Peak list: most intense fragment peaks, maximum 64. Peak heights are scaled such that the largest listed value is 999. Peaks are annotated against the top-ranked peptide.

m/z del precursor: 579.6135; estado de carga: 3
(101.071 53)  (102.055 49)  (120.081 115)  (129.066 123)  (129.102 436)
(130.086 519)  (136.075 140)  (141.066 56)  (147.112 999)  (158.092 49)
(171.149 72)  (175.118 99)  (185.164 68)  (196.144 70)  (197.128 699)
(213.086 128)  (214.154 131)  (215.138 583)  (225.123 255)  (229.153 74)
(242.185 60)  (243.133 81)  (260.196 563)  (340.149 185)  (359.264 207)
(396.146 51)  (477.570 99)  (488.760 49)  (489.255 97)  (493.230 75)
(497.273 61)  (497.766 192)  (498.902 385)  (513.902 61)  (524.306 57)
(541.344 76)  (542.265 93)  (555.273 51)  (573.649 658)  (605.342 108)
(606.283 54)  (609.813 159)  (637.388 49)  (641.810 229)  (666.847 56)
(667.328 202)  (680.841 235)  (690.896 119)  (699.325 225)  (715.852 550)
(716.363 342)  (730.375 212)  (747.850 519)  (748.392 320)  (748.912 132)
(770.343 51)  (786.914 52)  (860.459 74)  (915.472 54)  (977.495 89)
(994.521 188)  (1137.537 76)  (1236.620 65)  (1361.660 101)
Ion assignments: 215.138 is a2 | 715.852 is y14-CH4SO 2+ | 747.850 is y14 2+ | 498.902 is y14 3+ | 225.123 is b2-H2O | 641.810 is y12 2+ | 699.325 is y13 2+ | 667.328 is y13-CH4SO 2+ | 609.813 is y12-CH4SO 2+ | 605.342 is y5 | 175.118 is y1 | 542.265 is y10 2+ | 243.133 is b2 | 541.344 is y5-CH4SO | 101.071 is imm. Q | 102.055 is a1 | 158.092 is y1-NH3
Candidate: ELPDAQAGDNVGM(ox)LLR and a sodium ion in place of a proton (+21.982 Da), position not fixed by the fragments
How sure: weak

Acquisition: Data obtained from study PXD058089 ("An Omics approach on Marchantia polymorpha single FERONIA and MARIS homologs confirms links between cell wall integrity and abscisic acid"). The material is from Marchantia polymorpha. The sample: run type: fraction series; material: thallus with rhizoids; pooled conditions: Tak-1, Tak-2, Mpfer-1, Mpmri-1; extract: strong cation exchange fractionation; fraction: SCX fraction 5. The protease here was trypsin. Spectra were recorded on Q Exactive Plus using HCD fragmentation.